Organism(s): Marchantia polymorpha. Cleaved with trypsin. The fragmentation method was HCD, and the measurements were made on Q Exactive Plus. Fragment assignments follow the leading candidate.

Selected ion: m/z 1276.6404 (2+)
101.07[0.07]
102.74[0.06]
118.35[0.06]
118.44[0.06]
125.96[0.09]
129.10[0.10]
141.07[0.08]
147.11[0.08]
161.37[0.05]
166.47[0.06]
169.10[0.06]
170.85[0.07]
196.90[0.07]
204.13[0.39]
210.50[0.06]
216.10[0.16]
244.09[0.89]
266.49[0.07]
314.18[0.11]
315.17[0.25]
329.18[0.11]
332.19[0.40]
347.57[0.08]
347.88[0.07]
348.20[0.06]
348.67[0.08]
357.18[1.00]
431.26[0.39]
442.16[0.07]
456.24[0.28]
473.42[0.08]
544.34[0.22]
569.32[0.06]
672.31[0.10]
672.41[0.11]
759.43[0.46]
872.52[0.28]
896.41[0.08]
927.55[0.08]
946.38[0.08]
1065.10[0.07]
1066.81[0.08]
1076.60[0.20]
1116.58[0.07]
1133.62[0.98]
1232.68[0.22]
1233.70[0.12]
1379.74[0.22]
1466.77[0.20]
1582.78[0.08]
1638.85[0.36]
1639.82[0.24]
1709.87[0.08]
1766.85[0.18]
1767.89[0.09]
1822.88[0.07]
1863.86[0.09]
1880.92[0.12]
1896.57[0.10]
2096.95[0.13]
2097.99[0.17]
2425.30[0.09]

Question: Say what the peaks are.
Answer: imm(Q) at 101.07, y1-H2O at 129.10, y1 at 147.11, y2 at 204.13, a2 at 216.10, b2 at 244.09, y3-H2O at 314.18, y3-NH3 at 315.17, a3 at 329.18, y3 at 332.19, b3 at 357.18, y4 at 431.26, b4 at 456.24, y5 at 544.34, b6 at 672.31, y6 at 672.41, y7 at 759.43, y8 at 872.52, b9-H2O at 896.41, y10 at 1076.60, y11-NH3 at 1116.58, y11 at 1133.62, y12 at 1232.68, y13 at 1379.74, y14 at 1466.77, y16 at 1638.85, y17 at 1709.87, b19-NH3 at 1863.86, y19 at 1880.92

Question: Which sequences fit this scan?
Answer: NEIVDTNGAGDSFVGGFLSQLVQGK (confidence 99%)

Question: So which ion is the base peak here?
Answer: That peak, m/z 357.18, is b3: the first 3 residues (NEI), charge 1+.

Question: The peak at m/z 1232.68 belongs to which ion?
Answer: Ion: y12. m/z: 1232.68. Corresponds to the last 12 residues (VGGFLSQLVQGK), charge 1+.

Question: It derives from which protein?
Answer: Adenosine kinase (AXG93_48s1130, A0A176VX86), residues 294 to 318.